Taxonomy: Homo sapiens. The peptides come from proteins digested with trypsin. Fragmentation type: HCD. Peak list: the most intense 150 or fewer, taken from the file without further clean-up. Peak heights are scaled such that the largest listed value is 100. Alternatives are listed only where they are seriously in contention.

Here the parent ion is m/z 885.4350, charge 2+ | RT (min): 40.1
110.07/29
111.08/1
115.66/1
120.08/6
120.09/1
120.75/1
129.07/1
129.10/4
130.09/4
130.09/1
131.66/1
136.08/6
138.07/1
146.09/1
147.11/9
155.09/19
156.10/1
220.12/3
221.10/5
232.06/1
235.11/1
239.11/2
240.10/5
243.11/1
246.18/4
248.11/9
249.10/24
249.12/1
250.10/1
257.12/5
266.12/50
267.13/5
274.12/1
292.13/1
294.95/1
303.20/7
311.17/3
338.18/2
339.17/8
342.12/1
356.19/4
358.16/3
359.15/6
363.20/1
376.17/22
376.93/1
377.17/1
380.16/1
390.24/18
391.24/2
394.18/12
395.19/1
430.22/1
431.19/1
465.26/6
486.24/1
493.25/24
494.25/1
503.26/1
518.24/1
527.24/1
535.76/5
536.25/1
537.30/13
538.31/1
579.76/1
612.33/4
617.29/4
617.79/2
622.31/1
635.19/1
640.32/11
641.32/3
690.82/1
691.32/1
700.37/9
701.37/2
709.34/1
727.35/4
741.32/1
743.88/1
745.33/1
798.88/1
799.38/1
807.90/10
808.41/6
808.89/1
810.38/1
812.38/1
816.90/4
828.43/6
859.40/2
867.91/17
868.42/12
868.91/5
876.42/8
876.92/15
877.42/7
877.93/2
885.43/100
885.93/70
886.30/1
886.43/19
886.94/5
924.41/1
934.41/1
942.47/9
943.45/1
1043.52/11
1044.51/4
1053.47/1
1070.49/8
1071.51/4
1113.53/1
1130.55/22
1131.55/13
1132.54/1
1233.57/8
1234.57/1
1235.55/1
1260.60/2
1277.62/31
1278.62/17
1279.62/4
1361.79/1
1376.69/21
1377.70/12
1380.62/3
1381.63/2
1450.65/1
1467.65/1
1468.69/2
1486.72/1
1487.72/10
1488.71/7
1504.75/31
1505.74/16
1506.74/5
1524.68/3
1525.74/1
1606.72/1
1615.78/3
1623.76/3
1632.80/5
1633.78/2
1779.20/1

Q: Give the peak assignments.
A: 147.11 is y1 +K | 246.18 is y2 +V | 303.20 is y3 +G | 390.24 is y4 +S | 537.30 is y5 +F | 700.37 is y6 +Y | 828.43 is y7 +Q | 942.47 is y8 +N | 1043.52 is y9 +T | 1130.55 is y10 +S | 1277.62 is y11 +F | 1376.69 is y12 +V | 1504.75 is y13 +Q | 1632.80 is y14 +Q | 816.90 is y14 2+ | 266.12 is b2 +HQ | 394.18 is b3 +Q | 493.25 is b4 +V | 640.32 is b5 +F | 727.35 is b6 +S | 1070.49 is b9 +TNQ | 535.76 is b9 2+ | 1233.57 is b10 +Y | 617.29 is b10 2+ | 1380.62 is b11 +F | 690.82 is b11 2+ | 1467.65 is b12 +S | 1524.68 is b13 +G | 1623.76 is b14 +V | 812.38 is b14 2+ | 129.10 is y1-H2O | 130.09 is y1-NH3 | 1113.53 is y10-NH3 | 1260.60 is y11-NH3 | 1486.72 is y13-H2O | 1487.72 is y13-NH3 | 743.88 is y13-H2O 2+ | 1615.78 is y14-NH3 | 807.90 is y14-H2O 2+ | 248.11 is b2-H2O | 249.10 is b2-NH3 | 376.17 is b3-H2O | 622.31 is b5-H2O | 709.34 is b6-H2O | 810.38 is b7-H2O | 1053.47 is b9-NH3 | 527.24 is b9-NH3 2+ | 1450.65 is b12-NH3 | 1606.72 is b14-NH3 | 465.26 is a4 | 612.33 is a5 | 876.42 is prec-H2O 2+ | 876.92 is prec-NH3 2+ | 885.43 is prec 2+ | 235.11 is int FS | 243.11 is int NQ | 257.12 is int QQ | 292.13 is int QY | 356.19 is int QQV | 431.19 is int STNQ | 503.26 is int QQVF | 110.07 is imm H | 120.08 is imm F | 136.08 is imm Y | 111.08 is imm H M+1 | 250.10 is b2-NH3 M+1 | 267.13 is b2 M+1 | 391.24 is y4 M+1 | 395.19 is b3 M+1 | 536.25 is b9 2+ M+1 | 538.31 is y5 M+1 | 617.79 is b10 2+ M+1 | 641.32 is b5 M+1 | 691.32 is b11 2+ M+1 | 701.37 is y6 M+1 | 877.42 is prec-NH3 2+ M+1 | 885.93 is prec 2+ M+1 | 886.43 is prec 2+ M+2 | 886.94 is prec 2+ M+3 | 1044.51 is y9 M+1 | 1131.55 is y10 M+1 | 1132.54 is y10 M+2 | 1234.57 is b10 M+1 | 1278.62 is y11 M+1 | 1279.62 is y11 M+2 | 1377.70 is y12 M+1 | 1381.63 is b11 M+1 | 1488.71 is y13-NH3 M+1 | 1505.74 is y13 M+1 | 1506.74 is y13 M+2

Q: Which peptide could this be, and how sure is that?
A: HQQVFSTNQYFSGVK
P(correct): 99%
Could also be: n/a

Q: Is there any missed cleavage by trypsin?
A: Missed sites: 0.

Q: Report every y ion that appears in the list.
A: y1, y2, y3, y4, y5, y6, y7, y8, y9, y10, y11, y12, y13 and y14.

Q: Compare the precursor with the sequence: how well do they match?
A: +1.2 ppm, based on a calculated m/z of 885.4339.

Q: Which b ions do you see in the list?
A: b2, b3, b4, b5, b6, b9, b10, b11, b12, b13 and b14.